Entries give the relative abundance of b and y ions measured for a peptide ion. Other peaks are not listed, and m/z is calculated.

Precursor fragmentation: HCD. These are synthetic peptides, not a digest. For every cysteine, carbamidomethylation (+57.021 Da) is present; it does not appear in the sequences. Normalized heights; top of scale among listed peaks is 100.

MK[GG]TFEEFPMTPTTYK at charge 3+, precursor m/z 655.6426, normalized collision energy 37
(147.113,24) "y1"
(238.120,4) "b3^2"
(305.166,4) "y5^2"
(310.176,21) "y2"
(374.186,13) "b2"
(411.224,20) "y3"
(469.736,24) "y8^2"
(475.233,10) "b3"
(512.271,12) "y4"
(609.324,100) "y5"
(710.372,62) "y6"
(751.344,21) "b5"
(841.412,40) "y7"
(880.387,29) "b6"
(938.465,72) "y8"
(1027.455,11) "b7"

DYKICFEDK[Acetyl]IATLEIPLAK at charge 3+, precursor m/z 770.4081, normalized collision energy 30
(147.113,5) "y1"
(218.150,9) "y2"
(279.098,3) "b2"
(331.234,3) "y3"
(392.252,3) "y7^2"
(407.193,5) "b3"
(428.287,100) "y4"
(442.776,1) "y8^2"
(520.277,15) "b4"
(541.371,24) "y5"
(621.279,17) "b9^2"
(670.413,46) "y6"
(677.821,4) "b10^2"
(680.307,11) "b5"
(713.340,1) "b11^2"
(763.863,6) "b12^2"
(783.497,31) "y7"
(827.376,6) "b6"
(884.545,53) "y8"
(955.582,72) "y9"
(956.418,8) "b7"
(1068.666,14) "y10"
(1071.445,13) "b8"
(1241.551,33) "b9"
(1354.635,5) "b10"

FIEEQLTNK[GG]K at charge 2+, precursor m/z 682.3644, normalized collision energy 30
(147.113,7) "y1"
(261.160,56) "b2"
(389.251,19) "y2"
(390.202,20) "b3"
(423.246,1) "y6^2"
(487.767,2) "y7^2"
(503.294,26) "y3"
(519.245,11) "b4"
(552.288,10) "y8^2"
(604.341,61) "y4"
(608.830,7) "y9^2"
(647.304,7) "b5"
(717.425,48) "y5"
(760.388,4) "b6"
(845.484,28) "y6"
(974.527,47) "y7"
(1103.569,100) "y8"
(1216.653,4) "y9"

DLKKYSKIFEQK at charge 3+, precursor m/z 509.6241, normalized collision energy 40
(147.113,100) "y1"
(229.118,21) "b2"
(275.171,44) "y2"
(357.213,7) "b3"
(404.214,22) "y3"
(432.253,22) "b7^2"
(440.250,8) "y7^2"
(485.308,9) "b4"
(488.795,5) "b8^2"
(521.782,7) "y8^2"
(551.282,96) "y4"
(562.329,7) "b9^2"
(585.830,34) "y9^2"
(648.372,25) "b5"
(649.877,25) "y10^2"
(664.366,40) "y5"
(735.404,9) "b6"
(863.499,8) "b7"
(879.493,15) "y7"
(976.583,9) "b8"
(1042.557,16) "y8"